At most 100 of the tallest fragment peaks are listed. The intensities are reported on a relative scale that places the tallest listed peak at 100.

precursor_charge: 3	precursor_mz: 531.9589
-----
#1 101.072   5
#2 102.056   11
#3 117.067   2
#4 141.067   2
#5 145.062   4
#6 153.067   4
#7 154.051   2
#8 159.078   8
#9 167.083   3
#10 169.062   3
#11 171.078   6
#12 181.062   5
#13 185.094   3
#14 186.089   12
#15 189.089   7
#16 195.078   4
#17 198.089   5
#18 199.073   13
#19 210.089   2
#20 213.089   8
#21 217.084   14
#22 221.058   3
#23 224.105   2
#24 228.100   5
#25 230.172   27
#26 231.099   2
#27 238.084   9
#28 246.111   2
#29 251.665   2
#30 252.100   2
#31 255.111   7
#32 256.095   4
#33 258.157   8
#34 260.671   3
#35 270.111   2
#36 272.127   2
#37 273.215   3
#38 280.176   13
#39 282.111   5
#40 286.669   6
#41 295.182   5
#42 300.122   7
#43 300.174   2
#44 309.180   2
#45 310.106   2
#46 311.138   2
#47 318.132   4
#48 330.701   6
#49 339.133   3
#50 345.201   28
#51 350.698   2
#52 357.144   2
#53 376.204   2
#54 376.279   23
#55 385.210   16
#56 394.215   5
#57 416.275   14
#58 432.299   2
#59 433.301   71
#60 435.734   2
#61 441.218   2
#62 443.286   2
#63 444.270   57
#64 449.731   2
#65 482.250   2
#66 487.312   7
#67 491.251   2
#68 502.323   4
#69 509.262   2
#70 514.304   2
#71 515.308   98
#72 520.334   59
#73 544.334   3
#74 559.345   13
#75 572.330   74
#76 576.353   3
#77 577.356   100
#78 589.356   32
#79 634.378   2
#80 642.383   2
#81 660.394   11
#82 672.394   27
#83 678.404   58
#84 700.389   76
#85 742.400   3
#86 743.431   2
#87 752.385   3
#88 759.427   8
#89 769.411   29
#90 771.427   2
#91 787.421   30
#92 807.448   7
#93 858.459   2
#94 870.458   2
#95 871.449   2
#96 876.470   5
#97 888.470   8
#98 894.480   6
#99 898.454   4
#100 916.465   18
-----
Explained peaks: 577.36 -> y(4) | 515.31 -> b(3) | 700.39 -> b(5) | 572.33 -> b(4) | 433.30 -> y(2) | 520.33 -> y(3) | 678.40 -> y(5) | 444.27 -> b(2) | 787.42 -> b(6) | 769.41 -> b(6)-H2O | 345.20 -> b(1) | 672.39 -> a(5) | 230.17 -> cleaved tag | 376.28 -> y(1) | 916.47 -> b(7) | 416.28 -> a(2) | 217.08 -> internal SE | 199.07 -> internal SE-H2O | 280.18 -> y(4)-H2O++ | 559.35 -> y(4)-H2O | 186.09 -> internal GQ | 102.06 -> imm(E) | 660.39 -> y(5)-H2O | 759.43 -> a(6) | 159.08 -> internal TG | 888.47 -> a(7) | 213.09 -> internal ET-H2O | 487.31 -> a(3) | 300.12 -> internal SET-H2O | 189.09 -> internal SE-CO | 807.45 -> y(6) | 894.48 -> y(7) | 330.70 -> y(5)-H2O++ | 101.07 -> imm(Q) | 876.47 -> y(7)-H2O | 228.10 -> internal TGS-H2O | 502.32 -> y(3)-H2O | 898.45 -> b(7)-H2O | 318.13 -> internal SET | 145.06 -> internal GS | 544.33 -> a(4) | 260.67 -> y(3)++ | 251.67 -> y(3)-H2O++ | 141.07 -> internal TG-H2O | 117.07 -> internal GS-CO | 231.10 -> internal ET | 246.11 -> internal TGS
Likeliest peptide: (tmt)-DVAGQSETGSGK(tmt), 0.99
Modified residues: a TMT 6/10/11-plex tag on the N-terminus and a TMT 6/10/11-plex tag on K12; Molecular formula: C60[13C]8H114N16[15N]2O25; Error: +8.6 ppm; Share of listed intensity explained: 83%; Backbone bonds with an ion: 11 of 11; Protein: DEAD/DEAH box helicase domain protein (Dhaf_2927, B8FYM7); Measured neutral mass: 1592.855 Da

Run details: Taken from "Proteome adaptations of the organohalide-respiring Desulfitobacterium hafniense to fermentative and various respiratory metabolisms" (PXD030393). The sample under study is from Desulfitobacterium hafniense DCB-2. Conditions of this sample: strain: DCB-2; material: cells; extract: OFF-Gel peptide fraction; fraction: 01. Proteolytic enzyme: trypsin. Fragmentation was carried out by HCD, with Orbitrap Fusion Lumos as the instrument.